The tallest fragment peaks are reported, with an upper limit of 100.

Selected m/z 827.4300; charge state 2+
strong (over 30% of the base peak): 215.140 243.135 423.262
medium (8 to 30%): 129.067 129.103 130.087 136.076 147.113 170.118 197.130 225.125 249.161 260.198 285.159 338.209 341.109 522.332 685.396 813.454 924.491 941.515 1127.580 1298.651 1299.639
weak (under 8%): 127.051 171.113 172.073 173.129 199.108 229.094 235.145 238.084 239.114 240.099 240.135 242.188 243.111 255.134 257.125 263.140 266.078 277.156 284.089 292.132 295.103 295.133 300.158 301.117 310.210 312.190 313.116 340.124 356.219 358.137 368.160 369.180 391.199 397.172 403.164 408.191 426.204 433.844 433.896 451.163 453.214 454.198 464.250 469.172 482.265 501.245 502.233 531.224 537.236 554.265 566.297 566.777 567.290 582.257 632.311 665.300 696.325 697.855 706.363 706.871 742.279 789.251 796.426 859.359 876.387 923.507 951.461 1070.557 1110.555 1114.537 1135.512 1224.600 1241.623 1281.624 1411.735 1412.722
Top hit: EIIGNGEQQYVYLK (almost certain, 99%)
Modifications: none | Molecular formula: C75H116N18O24 | Calculated mass: 1652.8410 Da | Explained intensity: 74% | Cleavages seen: 12 of 13 | Observed mass: 1652.845 Da | Order not shown by the fragments: E1-I2
What each peak is: y1-18 (129.103); y1-17 (130.087); imm Y (136.076); y1 (147.113); int(IG) (171.113); int(GN) (172.073); a2 (215.140); b2-18 (225.125); int(GNG) (229.094); int(YV-28) (235.145); y2-18 (242.188); b2 (243.135); int(YL-28) (249.161); int(QQ) (257.125); y2 (260.198); int(YV) (263.140); int(YL) (277.156); int(IGN) (285.159); int(QY) (292.132); int(NGE) (301.117); b3-18 (338.209); b3 (356.219); int(GNGE) (358.137); int(QYV) (391.199); y3 (423.262); int(YVY) (426.204); y4 (522.332); int(QYVY) (554.265); b6-18 (566.297); y5 (685.396); b7-17 (696.325); y12-17(2+) (697.855); y12(2+) (706.363); y12(2+) iso1 (706.871); y6-17 (796.426); y6 (813.454); y7-17 (924.491); y7 (941.515); b9-18 (951.461); y8 (1070.557); y9-17 (1110.555); y9 (1127.580); y10-17 (1224.600); y10 (1241.623); y11-17 (1281.624); y11 (1298.651); y12 (1411.735)

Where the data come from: organism=Homo sapiens. Fragmentation was carried out by HCD.